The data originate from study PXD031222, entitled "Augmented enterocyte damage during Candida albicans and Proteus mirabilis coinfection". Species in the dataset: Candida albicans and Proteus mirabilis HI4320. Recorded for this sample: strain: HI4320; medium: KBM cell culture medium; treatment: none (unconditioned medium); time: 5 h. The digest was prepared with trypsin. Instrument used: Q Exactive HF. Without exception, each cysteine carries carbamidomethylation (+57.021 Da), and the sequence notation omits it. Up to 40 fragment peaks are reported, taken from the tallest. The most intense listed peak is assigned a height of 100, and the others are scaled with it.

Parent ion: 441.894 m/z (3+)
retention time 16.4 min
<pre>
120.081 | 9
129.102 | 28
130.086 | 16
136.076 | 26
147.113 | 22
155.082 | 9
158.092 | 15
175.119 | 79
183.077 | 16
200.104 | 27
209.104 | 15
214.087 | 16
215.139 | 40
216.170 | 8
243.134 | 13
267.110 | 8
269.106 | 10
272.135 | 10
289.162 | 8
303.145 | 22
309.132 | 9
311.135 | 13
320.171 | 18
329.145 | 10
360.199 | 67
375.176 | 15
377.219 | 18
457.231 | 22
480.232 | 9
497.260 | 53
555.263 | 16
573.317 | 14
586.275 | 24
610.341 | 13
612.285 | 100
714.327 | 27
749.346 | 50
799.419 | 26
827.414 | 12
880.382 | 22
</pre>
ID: YRHEQLHANR (0.99)
Elemental formula: C56H86N22O16
Cleavages seen: 8 of 9
From protein: Arginine--tRNA ligase (argS, B4ETN5)
Location: 323-332
Organism: Proteus mirabilis
Order not shown by the fragments: Y1-R2
Explained peaks: 175.119 y1; 360.199 y3; 497.260 y4; 714.327 b5; 136.076 immonium Y; 799.419 a6; 586.275 b4; 303.145 b2-NH3; 457.231 b3; 320.171 b2; 209.104 internal HA; 158.092 y1-NH3; 610.341 y5; 827.414 b6; 272.135 y2-NH3; 480.232 y4-NH3; 267.110 internal HE; 289.162 y2
Likely co-fragmented peptide: LEAQMHGGGHER (3+), giving 243.134 b2; 555.263 y5; 612.285 y6; 749.346 y7; 880.382 y8